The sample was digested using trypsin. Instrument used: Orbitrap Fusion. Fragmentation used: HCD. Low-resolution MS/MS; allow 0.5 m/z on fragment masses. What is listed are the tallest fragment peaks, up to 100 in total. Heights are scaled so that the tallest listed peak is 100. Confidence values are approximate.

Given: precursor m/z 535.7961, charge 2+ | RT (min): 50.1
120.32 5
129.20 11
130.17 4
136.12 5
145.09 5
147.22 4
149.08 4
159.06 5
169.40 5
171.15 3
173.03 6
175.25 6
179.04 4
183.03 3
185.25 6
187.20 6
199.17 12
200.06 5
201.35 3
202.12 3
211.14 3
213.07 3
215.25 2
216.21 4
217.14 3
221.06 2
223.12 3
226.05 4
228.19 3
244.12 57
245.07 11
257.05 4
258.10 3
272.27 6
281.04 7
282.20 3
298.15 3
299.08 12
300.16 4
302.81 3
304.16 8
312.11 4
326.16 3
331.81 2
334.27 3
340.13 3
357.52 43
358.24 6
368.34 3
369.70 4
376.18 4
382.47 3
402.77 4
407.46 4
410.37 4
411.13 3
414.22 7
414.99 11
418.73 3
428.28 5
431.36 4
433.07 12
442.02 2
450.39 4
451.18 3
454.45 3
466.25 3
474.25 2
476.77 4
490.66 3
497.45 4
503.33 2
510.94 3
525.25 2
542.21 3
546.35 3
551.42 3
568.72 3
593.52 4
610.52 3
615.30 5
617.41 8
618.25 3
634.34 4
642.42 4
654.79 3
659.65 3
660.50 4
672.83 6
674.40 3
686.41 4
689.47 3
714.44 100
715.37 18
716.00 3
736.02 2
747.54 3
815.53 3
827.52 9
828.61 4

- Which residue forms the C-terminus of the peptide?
  R, that is, arginine.

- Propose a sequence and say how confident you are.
  * SGVLPALEER, 0.99

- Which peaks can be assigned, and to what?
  [(145.09, "b2+"), (175.25, "y1+"), (216.21, "a3+"), (244.12, "b3+"), (304.16, "y2+"), (357.52, "b4+ or y6++"), (433.07, "y3+"), (546.35, "y4+"), (617.41, "y5+"), (618.25, "y5+ 13C"), (714.44, "y6+"), (715.37, "y6+ 13C"), (827.52, "y7+"), (828.61, "y7+ 13C")]